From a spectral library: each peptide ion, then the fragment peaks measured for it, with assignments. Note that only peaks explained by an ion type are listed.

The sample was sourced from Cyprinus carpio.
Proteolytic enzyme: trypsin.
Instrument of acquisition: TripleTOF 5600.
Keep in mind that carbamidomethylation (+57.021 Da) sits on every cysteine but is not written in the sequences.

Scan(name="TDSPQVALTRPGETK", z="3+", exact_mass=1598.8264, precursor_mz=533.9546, peaks=[
    (217.084, 462, "b2"),
    (230.149, 311, "y2-H2O"),
    (304.112, 235, "b3"),
    (486.774, 302, "y9++"),
    (531.286, 626, "y5"),
    (648.878, 311, "y12++"),
    (668.341, 999, "b13-NH3++"),
    (692.379, 386, "y13++"),
    (788.417, 240, "y7"),
    (972.551, 940, "y9"),
    (1054.573, 151, "y10-NH3"),
    (1071.604, 302, "y10"),
    (1181.646, 76, "y11-H2O"),
    (1199.667, 386, "y11"),
    (1352.700, 76, "b13")
])
Match confidence: good

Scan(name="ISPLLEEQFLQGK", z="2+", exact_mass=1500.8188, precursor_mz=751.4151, peaks=[
    (129.102, 236, "y1-H2O"),
    (173.130, 121, "a2"),
    (204.138, 236, "y2"),
    (298.180, 210, "b3"),
    (315.162, 258, "y3-NH3"),
    (324.228, 145, "PLL internal"),
    (332.197, 213, "y3"),
    (453.271, 181, "PLLE internal"),
    (651.360, 656, "y11++"),
    (703.373, 236, "y6-NH3"),
    (720.401, 121, "y6"),
    (849.444, 509, "y7"),
    (978.492, 747, "y8"),
    (1073.565, 145, "y9-H2O"),
    (1091.561, 999, "y9"),
    (1204.661, 294, "y10"),
    (1301.723, 234, "y11")
])
Match confidence: firm